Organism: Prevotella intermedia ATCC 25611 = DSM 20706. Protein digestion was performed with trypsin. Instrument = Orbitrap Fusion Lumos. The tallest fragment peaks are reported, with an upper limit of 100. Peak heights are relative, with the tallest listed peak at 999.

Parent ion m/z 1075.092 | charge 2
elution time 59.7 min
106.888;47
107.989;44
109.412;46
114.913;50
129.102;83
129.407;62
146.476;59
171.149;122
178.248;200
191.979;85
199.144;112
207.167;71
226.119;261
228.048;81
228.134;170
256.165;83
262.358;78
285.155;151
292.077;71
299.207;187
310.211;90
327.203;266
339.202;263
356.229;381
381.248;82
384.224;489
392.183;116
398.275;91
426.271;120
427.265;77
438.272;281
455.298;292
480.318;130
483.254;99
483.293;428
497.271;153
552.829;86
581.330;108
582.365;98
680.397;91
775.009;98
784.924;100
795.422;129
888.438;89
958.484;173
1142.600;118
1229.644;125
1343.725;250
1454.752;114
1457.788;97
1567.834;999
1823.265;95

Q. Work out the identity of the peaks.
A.
* 581.330 = y5
* 680.397 = y6 +V
* 795.422 = y7 +D
* 958.484 = y8 +Y
* 1142.600 = y10 +AI
* 1229.644 = y11 +S
* 1567.834 = y14 +PQL
* 199.144 = b2 +VV
* 327.203 = b4 +AG
* 426.271 = b5 +V
* 483.293 = b6 +G
* 582.365 = b7 +V
* 129.102 = y1-H2O
* 171.149 = a2
* 299.207 = a4
* 398.275 = a5
* 455.298 = a6
* 228.134 = internal VAG
* 256.165 = internal VGV
* 285.155 = internal AGVG
* 339.202 = internal PQL
* 392.183 = internal IYD
* 438.272 = internal VPQL
* 497.271 = internal PQLSA

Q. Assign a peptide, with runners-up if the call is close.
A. VVAGVGVPQLSAIYDVYSALK - confident, 99%